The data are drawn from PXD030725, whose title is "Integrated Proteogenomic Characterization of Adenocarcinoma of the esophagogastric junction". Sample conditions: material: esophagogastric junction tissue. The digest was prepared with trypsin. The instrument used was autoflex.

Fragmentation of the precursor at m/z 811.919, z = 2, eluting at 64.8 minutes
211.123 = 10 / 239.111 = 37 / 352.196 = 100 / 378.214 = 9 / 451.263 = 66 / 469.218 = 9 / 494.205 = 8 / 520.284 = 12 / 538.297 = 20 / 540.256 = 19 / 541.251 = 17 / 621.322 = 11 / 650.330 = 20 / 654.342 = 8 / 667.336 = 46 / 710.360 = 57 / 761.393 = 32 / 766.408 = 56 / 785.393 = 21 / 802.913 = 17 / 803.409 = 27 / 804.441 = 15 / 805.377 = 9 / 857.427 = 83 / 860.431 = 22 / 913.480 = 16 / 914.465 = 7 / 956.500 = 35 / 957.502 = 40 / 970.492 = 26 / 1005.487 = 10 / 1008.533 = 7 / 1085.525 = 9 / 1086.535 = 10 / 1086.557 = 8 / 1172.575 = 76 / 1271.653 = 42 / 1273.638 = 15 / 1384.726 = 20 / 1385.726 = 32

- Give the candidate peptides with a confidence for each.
  THLVSEVFGIAMYR
Estimated confidence: secure
Could also be: nothing close

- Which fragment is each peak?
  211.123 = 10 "a2+" / 239.111 = 37 "b2+" / 352.196 = 100 "b3+" / 378.214 = 9 "n/a" / 451.263 = 66 "b4+" / 469.218 = 9 "y3+" / 494.205 = 8 "n/a" / 520.284 = 12 "b5-H2O+" / 538.297 = 20 "b5+" / 540.256 = 19 "y4+" / 541.251 = 17 "n/a" / 621.322 = 11 "n/a" / 650.330 = 20 "n/a" / 654.342 = 8 "n/a" / 667.336 = 46 "b6+" / 710.360 = 57 "y6+" / 761.393 = 32 "y13++" / 766.408 = 56 "b7+" / 785.393 = 21 "n/a" / 802.913 = 17 "precursor-H2O++" / 803.409 = 27 "precursor-NH3++" / 804.441 = 15 "n/a" / 805.377 = 9 "n/a" / 857.427 = 83 "y7+" / 860.431 = 22 "n/a" / 913.480 = 16 "b8+" / 914.465 = 7 "n/a" / 956.500 = 35 "y8+" / 957.502 = 40 "y8+ isotope" / 970.492 = 26 "b9+" / 1005.487 = 10 "n/a" / 1008.533 = 7 "n/a" / 1085.525 = 9 "y9+" / 1086.535 = 10 "y9+ isotope" / 1086.557 = 8 "n/a" / 1172.575 = 76 "y10+" / 1271.653 = 42 "y11+" / 1273.638 = 15 "n/a" / 1384.726 = 20 "y12+" / 1385.726 = 32 "y12+ isotope"

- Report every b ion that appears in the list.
  b2, b3, b4, b5, b6, b7, b8 and b9.